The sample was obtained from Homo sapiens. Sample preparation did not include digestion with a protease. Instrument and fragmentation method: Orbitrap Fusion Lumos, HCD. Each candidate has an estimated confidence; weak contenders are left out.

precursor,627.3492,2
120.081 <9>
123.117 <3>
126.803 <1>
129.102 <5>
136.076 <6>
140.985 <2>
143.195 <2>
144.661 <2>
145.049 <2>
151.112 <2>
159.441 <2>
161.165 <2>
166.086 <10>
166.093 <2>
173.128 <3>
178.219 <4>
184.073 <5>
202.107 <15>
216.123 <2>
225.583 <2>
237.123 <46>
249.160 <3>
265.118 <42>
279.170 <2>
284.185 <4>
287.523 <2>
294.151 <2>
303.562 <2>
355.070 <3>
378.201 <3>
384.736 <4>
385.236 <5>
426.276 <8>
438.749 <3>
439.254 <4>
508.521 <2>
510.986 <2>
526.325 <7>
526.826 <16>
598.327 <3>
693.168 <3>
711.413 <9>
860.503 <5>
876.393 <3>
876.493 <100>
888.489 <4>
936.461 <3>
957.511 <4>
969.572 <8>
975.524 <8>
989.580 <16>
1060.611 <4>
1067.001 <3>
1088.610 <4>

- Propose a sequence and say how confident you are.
  TYIPSRAVSLF (prob. 0.99)

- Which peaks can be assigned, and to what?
  immonium F 120.08, immonium Y 136.08, y1+ 166.09, a2+ 237.12, b2+ 265.12, y2+ 279.17, b3+ 378.20, y8++ 438.75, PSRAVS internal 598.33, a8+ 860.50, y8+ 876.49, b8+ 888.49, b9-H2O+ 957.51, b9+ 975.52, y9+ 989.58, a10+ 1060.61, b10+ 1088.61

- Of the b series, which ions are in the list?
  b2, b3, b8, b9 and b10.

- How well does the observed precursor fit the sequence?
  The expected m/z is 627.3481, making the error +1.8 ppm.

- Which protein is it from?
  NLR family CARD domain-containing protein 4 (NLRC4, Q9NPP4), residues 642 to 652.

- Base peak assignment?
  m/z: 876.493 | Ion: y8+ | Description: the last 8 residues (PSRAVSLF), charge 1+